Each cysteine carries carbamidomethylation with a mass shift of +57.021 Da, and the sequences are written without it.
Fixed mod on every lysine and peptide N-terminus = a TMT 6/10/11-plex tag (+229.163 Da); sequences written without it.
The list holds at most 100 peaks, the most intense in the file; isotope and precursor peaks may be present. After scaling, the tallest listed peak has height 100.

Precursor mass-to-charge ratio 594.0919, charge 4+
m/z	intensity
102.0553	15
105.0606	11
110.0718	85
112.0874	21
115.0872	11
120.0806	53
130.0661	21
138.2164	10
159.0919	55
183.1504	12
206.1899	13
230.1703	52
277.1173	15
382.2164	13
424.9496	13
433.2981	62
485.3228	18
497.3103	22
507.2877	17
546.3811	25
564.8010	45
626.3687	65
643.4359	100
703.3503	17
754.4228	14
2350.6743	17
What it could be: {"RQWALEDFEIGRPLGK": 0.90}
Modifications: only the fixed ones
Molecular formula: C103[13C]8H175N27[15N]2O28
Matched intensity: 64%
Measured neutral mass: 2372.338 Da
Order not fixed by the main ion series: R1-E6, F8-E9, I10-R12, G15-K16
Ion assignments:
Imm-E: 102.0553
Imm-R-NH3: 112.0874
Imm-F: 120.0806
Imm-W: 159.0919
intact tag: 230.1703
FE internal: 277.1173
y2: 433.2981
y7++: 485.3228
b2-NH3: 497.3103
b6++: 507.2877
y3: 546.3811
b7++: 564.8010
y4: 643.4359
b4-NH3: 754.4228

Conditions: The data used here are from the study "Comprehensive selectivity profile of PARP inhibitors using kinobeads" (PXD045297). Taxon: Homo sapiens. Digest: trypsin.